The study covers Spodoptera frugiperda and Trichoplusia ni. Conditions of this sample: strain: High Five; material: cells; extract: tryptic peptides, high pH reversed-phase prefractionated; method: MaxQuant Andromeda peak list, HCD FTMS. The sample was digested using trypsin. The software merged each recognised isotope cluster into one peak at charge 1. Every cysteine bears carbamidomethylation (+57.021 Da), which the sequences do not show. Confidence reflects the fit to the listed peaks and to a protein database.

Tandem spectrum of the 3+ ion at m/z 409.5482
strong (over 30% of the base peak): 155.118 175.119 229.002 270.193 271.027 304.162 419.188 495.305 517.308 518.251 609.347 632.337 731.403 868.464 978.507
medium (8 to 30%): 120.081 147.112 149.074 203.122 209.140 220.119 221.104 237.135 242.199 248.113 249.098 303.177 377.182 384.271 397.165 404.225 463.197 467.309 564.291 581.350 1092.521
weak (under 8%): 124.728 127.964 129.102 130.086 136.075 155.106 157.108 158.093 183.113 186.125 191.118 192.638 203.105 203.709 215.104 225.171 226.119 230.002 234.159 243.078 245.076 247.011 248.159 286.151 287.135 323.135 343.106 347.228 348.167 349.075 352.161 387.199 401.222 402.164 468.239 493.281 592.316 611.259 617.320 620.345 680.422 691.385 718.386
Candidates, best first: {"VMQHVDITQR": 0.99}
PTMs: none
Formula: C51H87N17O16S
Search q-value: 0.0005
From protein: Prefoldin subunit 1 (LOC113495979, A0A7E5VR98)
Fragment assignments:
868.464  y7
731.403  y6
632.337  y5
978.507  y8-H2O
518.251  b9-NH3 2+
175.119  y1
517.308  y4
404.225  y3
203.122  a2
397.165  internal-MQH
209.140  internal-HV-CO
237.135  internal-HV
564.291  y9 2+
303.177  y2
286.151  y2-NH3
387.199  y3-NH3
158.093  y1-NH3
157.108  y1-H2O
352.161  internal-HVD
215.104  internal-VD